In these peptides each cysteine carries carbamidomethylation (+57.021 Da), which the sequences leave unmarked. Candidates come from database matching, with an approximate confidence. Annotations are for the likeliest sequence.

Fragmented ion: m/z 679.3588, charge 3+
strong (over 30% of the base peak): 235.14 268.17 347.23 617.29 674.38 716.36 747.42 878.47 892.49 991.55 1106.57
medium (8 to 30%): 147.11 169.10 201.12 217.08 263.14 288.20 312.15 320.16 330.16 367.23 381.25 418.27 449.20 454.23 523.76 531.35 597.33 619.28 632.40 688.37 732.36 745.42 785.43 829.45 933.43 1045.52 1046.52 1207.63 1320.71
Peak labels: y1 = 147.11 | int. PA = 169.10 | y4-17^2 = 201.12 | int. TD = 217.08 | a2 = 235.14 | b2 = 263.14 | int. PAV = 268.17 | int. LTD-18 = 312.15 | b3 = 320.16 | int. LTD = 330.16 | y3 = 347.23 | int. PAVL = 381.25 | y4 = 418.27 | b4 = 449.20 | y5 = 531.35 | int. PAVLTD = 597.33 | b6 = 617.29 | y6 = 632.40 | a7 = 688.37 | b7 = 716.36 | y7 = 747.42 | y15-18^2 = 785.43 | b8 = 829.45 | y8 = 878.47 | y9 = 991.55 | b10 = 1045.52 | b10 iso1 = 1046.52 | y10 = 1106.57 | y11 = 1207.63 | y12 = 1320.71
Peptide candidates:
  VYGEPAVLTDIMDTIASLK [99%]
Precursor mass error: -0.1 ppm
Backbone bonds with an ion: 15 of 18
Protein match: H15 domain-containing protein (PSYICH_LOCUS8356, A0A9P0CY03)
Species: Psylliodes chrysocephalus
Observed mass: 2035.055 Da

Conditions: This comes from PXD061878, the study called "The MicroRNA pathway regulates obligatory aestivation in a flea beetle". The specimen is from Psylliodes chrysocephalus. Conditions of this sample: material: whole body, adult females (pool of 4). Proteins were subjected to digestion with trypsin. Data were collected with HCD fragmentation on Q Exactive.